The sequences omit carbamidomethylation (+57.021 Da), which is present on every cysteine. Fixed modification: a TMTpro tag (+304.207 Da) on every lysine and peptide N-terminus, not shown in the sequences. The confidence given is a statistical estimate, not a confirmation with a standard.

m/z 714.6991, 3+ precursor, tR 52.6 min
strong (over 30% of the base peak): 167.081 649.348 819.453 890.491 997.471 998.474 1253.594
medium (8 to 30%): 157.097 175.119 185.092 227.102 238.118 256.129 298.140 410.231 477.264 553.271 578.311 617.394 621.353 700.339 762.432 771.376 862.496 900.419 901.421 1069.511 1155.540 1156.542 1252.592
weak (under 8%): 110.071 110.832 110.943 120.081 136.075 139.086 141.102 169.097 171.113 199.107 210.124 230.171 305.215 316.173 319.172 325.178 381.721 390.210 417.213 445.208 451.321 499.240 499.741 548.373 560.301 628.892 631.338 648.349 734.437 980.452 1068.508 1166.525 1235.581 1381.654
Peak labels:
* 175.119 = y1+ +R
* 319.172 = y3+ +GS
* 390.210 = y4+ +A
* 553.271 = y5+ +Y
* 700.339 = y6+ +F
* 771.376 = y7+ +A
* 900.419 = y8+ +E
* 997.471 = y9+ +P
* 499.240 = y9++
* 1068.508 = y10+ +A
* 1155.540 = y11+ +S
* 1252.592 = y12+ +P
* 477.264 = b2+ +GD
* 578.311 = b3+ +T
* 649.348 = b4+ +A
* 762.432 = b5+ +L
* 819.453 = b6+ +G
* 890.491 = b7+ +A
* 980.452 = y9-NH3+
* 560.301 = b3-H2O+
* 631.338 = b4-H2O+
* 621.353 = a4+
* 734.437 = a5+
* 862.496 = a7+
* 141.102 = internal AP-CO
* 157.097 = internal PS-CO
* 167.081 = internal PS-H2O
* 169.097 = internal AP
* 171.113 = internal LG
* 185.092 = internal PS
* 199.107 = internal PE-CO
* 227.102 = internal PE
* 238.118 = internal APS-H2O
* 256.129 = internal APS
* 298.140 = internal APE
* 445.208 = internal PEAF
* 120.081 = F immonium
* 136.075 = Y immonium
* 305.215 = whole tag
* 499.741 = y9++ isotope
* 901.421 = y8+ isotope
* 998.474 = y9+ isotope
* 1069.511 = y10+ isotope
Possible peptides:
* GDTALGAPSAPEAFYAGSR (very high)
Mods: only the fixed ones
Formula: C88[13C]7H145N23[15N]2O31
Cleavages seen: 16 of 18
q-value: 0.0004
Source protein: RNA-binding protein MEX3D (MEX3D, Q86XN8)
Position in protein: 392-410
Taxon: Homo sapiens
Precursor neutral mass: 2141.075 Da
Stretches of unproven order: G1-D2, G17-S18

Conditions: Sample source (organism): Homo sapiens. Conditions of this sample: material: cells. Proteolysis was carried out with trypsin. How were the ions fragmented? By HCD.